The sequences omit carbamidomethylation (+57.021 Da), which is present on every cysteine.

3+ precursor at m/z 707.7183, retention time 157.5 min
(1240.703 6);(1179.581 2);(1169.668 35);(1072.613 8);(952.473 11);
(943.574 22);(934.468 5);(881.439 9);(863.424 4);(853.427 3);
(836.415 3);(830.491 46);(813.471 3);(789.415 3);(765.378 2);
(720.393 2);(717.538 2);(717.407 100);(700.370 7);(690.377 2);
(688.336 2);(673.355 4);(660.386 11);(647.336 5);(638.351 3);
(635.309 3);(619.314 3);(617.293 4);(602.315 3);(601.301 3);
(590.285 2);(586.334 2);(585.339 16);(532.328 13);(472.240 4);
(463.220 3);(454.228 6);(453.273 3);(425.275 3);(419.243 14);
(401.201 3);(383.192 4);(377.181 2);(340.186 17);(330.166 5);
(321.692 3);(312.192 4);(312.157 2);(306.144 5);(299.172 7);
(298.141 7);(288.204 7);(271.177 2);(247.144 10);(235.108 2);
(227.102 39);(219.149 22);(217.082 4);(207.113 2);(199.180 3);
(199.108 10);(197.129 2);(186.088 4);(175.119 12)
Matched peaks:
y1	175.119
int. GQ	186.088
int. PE-28	199.108
int. AY-28	207.113
int. SE	217.082
a2	219.149
int. PE	227.102
int. AY	235.108
b2	247.144
y2-17	271.177
y2	288.204
int. APE	298.141
int. LGQ	299.172
int. AAY	306.144
int. SEL-18	312.157
int. SEL	330.166
int. PEI	340.186
int. AAYA	377.181
int. SELA	401.201
y3	419.243
int. PEIL	453.273
b4	463.220
y4	532.328
y10^2	585.339
int. PEILGQ	638.351
b6	647.336
y5	660.386
b7-18	700.370
y6	717.407
y7-17	813.471
y7	830.491
b8-18	863.424
b8	881.439
b9-18	934.468
y8	943.574
b9	952.473
y9	1072.613
y10	1169.668
y11	1240.703
Candidate: FVSELAAYAPEILGQIMLR (0.99)
Modifications: none | Error: -0.4 ppm | Explained intensity: 87% | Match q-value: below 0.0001 | From protein: Death domain-containing protein (NEMVEDRAFT_v1g237924, A7RFT1) | Organism: Nematostella vectensis | Neutral mass: 2120.133 Da

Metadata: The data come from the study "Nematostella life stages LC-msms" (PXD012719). The sample under study is from Nematostella vectensis. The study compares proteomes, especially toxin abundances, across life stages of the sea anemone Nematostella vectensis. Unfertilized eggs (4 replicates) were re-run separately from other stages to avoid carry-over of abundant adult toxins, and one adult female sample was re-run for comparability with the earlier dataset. Enzyme used for proteolysis: trypsin. MS/MS on Q Exactive, fragmentation by HCD.